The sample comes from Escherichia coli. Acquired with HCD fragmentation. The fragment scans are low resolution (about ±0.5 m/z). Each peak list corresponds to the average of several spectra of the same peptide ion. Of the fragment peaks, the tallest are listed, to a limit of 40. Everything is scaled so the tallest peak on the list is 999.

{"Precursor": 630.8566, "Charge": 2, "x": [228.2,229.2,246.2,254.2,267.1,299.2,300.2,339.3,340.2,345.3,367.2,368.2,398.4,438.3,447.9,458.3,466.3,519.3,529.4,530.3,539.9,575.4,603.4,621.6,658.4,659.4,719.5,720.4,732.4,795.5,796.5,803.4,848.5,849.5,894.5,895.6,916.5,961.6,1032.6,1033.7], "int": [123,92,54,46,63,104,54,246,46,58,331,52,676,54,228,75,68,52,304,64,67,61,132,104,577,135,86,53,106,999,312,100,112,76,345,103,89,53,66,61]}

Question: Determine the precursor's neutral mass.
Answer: Computed: 1259.699 Da. Method: (m/z − 1.00728) × 2.

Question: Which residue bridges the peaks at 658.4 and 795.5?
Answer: It works out to 137.1, which fits histidine (H) (residue mass 137.1).

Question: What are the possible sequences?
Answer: E[-18.0106]AALVHEALVAR [99%]

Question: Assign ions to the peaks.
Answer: {"228.2": "y2-H2O", "246.2": "y2", "254.2": "b3", "339.3": "a4", "345.3": "y3", "367.2": "b4", "368.2": "b4 isotope", "398.4": "y7^2", "438.3": "a5", "447.9": "y8^2", "458.3": "y4", "466.3": "b5", "529.4": "y5", "530.3": "y5 isotope", "539.9": "y10^2", "603.4": "b6", "658.4": "y6", "659.4": "y6 isotope", "732.4": "b7", "795.5": "y7", "796.5": "y7 isotope", "803.4": "b8", "894.5": "y8", "895.6": "y8 isotope", "916.5": "b9"}

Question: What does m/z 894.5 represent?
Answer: m/z 894.5: y8, the last 8 residues (VHEALVAR), charge 1+.

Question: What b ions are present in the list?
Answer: b3, b4, b5, b6, b7, b8 and b9.

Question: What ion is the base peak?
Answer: At m/z 795.5 the ion is y7, which denotes the last 7 residues (HEALVAR), charge 1+.